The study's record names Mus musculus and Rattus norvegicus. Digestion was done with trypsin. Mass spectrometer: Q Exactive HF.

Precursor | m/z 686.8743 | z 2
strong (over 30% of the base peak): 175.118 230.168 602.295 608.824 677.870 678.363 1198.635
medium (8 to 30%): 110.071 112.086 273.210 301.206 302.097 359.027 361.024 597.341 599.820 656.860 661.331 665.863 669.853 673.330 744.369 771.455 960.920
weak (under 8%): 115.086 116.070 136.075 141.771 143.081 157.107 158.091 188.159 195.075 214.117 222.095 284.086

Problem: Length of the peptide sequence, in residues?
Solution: A total of 11 residues.

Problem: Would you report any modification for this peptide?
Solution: Yes. Reportable: a TMT 6/10/11-plex tag on the N-terminus.

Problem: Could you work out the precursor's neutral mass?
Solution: Mass (neutral) 1371.734 Da, computed as (m/z − 1.00728) × 2.

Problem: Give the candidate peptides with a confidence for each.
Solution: [TMT6plex]-AEGDAAALNRR
Certainty: 98%

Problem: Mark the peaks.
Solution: 112.086 is immonium R-NH3; 115.086 is int AA-CO; 143.081 is int AA; 157.107 is y_1-H2O; 158.091 is y_1-NH3; 175.118 is y_1; 214.117 is int AAA; 230.168 is intact tag; 273.210 is a_1; 284.086 is int EGD-H2O; 301.206 is b_1; 302.097 is int EGD; 599.820 is b_10^2; 602.295 is b_4; 673.330 is b_5; 677.870 is parent-H2O^2; 678.363 is parent-NH3^2; 744.369 is b_6; 771.455 is y_7; 1198.635 is b_10

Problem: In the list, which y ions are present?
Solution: y1 and y7.

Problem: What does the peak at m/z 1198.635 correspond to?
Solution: mz=1198.635; ion=b_10; description=the first 10 residues (AEGDAAALNR), charge 1+